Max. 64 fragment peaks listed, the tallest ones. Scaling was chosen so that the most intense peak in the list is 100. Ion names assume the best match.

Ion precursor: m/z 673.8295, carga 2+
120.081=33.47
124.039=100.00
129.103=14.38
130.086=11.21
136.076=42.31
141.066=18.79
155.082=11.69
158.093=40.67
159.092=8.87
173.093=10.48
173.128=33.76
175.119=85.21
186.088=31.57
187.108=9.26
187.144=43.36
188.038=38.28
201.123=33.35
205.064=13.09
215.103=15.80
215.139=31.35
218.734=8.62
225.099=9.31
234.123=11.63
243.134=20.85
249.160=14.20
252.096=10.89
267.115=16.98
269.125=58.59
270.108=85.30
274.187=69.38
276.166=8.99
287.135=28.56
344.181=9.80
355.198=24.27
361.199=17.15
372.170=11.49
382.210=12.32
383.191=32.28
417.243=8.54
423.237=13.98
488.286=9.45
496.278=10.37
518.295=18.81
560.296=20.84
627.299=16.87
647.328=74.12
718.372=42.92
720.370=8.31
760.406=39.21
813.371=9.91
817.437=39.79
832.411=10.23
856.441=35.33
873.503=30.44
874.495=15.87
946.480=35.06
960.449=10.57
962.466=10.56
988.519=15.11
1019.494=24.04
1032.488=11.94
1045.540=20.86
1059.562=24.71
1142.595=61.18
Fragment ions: 175.119 = y1 +R, 276.166 = y2 +T, 423.237 = y3 +F, 560.296 = y4 +H, 647.328 = y5 +S, 760.406 = y6 +L, 873.503 = y7 +L, 988.519 = y8 +D, 1045.540 = y9 +G, 1142.595 = y10 +P, 205.064 = b2 +GM(ox), 158.093 = y1-17, 141.066 = b2-64, 270.108 = int PGD, 383.191 = int PGDL, 496.278 = int PGDLL, 120.081 = F immonium
Likeliest peptide: GM(ox)PGDLLSHFTR (0.99)
PTMs: oxidation on M2 | Elemental formula: C58H91N17O18S | Calculated monoisotopic mass: 1345.6449 Da | Precursor mass error: -0.3 ppm | Share of listed intensity explained: 36% | Bond coverage: 10 of 11 | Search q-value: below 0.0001 | Source protein: ATP-dependent RNA helicase DeaD (deaD, B4F2C5) | Protein positions: 531-542 | Organism: Proteus mirabilis
Likely also present: NATLEVAETLER [z=2] - 186.088 = b2, 287.135 = b3, 417.243 = y3, 518.295 = y4, 718.372 = y6, 817.437 = y7, 946.480 = y8, 1059.562 = y9

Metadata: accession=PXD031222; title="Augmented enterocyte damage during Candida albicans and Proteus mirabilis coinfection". Species in the dataset: Candida albicans and Proteus mirabilis HI4320. Sample conditions: strain: HI4320; medium: KBM cell culture medium; treatment: none (unconditioned medium); time: 5 h. The proteins were cleaved with trypsin. Mass spectrometer used: Q Exactive HF.